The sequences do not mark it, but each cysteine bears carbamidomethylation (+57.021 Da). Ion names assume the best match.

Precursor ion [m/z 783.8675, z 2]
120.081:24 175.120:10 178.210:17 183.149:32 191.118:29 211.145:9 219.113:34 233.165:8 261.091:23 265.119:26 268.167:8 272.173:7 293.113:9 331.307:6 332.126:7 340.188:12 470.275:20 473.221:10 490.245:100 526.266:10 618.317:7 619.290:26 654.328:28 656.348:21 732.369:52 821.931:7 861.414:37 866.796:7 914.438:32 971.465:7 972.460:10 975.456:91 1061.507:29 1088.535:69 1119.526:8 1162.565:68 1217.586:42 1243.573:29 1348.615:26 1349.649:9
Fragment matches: {"imm F": 120.08, "y(1)": 175.12, "a(2)": 191.12, "b(2)": 219.11, "int. ME": 261.09, "int. AME": 332.13, "int. LEP": 340.19, "y(4)-NH3": 473.22, "y(4)": 490.25, "y(5)": 619.29, "y(6)": 732.37, "y(7)": 861.41, "y(8)": 975.46, "y(9)": 1088.54, "y(10)": 1217.59, "b(11)-H2O": 1243.57, "y(11)": 1348.62}
Best candidate: FAMELNELEPSMR (prob. 0.55); or FAMELNELEPAM(+15.99)R (prob. 0.35)
Precursor neutral mass: 1565.720 Da

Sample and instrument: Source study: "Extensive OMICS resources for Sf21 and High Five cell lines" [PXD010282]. The study's record names Spodoptera frugiperda and Trichoplusia ni. Sample conditions: strain: High Five; material: cells; extract: tryptic peptides, high pH reversed-phase prefractionated; method: MaxQuant Andromeda peak list, HCD FTMS. enzyme=trypsin. Where isotope peaks gave a fragment's charge, it was converted to its singly charged m/z.